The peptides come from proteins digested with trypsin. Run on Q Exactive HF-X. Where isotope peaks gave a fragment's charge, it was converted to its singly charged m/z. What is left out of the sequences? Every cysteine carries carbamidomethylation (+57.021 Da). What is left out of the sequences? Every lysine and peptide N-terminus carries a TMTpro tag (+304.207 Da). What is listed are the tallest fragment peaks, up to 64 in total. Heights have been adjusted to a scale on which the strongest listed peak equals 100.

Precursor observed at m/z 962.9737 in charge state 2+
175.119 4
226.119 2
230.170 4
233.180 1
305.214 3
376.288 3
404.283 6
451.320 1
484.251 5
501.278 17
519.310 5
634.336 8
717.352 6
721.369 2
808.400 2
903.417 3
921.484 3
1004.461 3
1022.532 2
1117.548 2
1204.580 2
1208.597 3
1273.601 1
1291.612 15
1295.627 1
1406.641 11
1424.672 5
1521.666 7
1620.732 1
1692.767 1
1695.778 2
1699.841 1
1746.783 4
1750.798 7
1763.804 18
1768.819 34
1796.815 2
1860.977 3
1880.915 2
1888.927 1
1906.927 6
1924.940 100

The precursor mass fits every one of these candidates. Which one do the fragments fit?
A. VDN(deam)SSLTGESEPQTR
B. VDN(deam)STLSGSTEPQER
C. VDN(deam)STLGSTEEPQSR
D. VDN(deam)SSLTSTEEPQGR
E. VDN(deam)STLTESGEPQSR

VDN(deam)SSLTGESEPQTR, labeled A. b and y ion matches: 20 for A, 12 for B, 10 for C, 16 for D and 10 for E.

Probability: 99%
Peak assignments:
175.119: y1
501.278: y4
717.352: y6
903.417: y8
1004.461: y9
1117.548: y10
1204.580: y11
1291.612: y12
1406.641: y13
1521.666: y14
404.283: b1
519.310: b2
634.336: b3
721.369: b4
808.400: b5
921.484: b6
1022.532: b7
1208.597: b9
1295.627: b10
1424.672: b11
484.251: y4-17
1273.601: y12-18
376.288: a1
1924.940: precursor
305.214: tag ion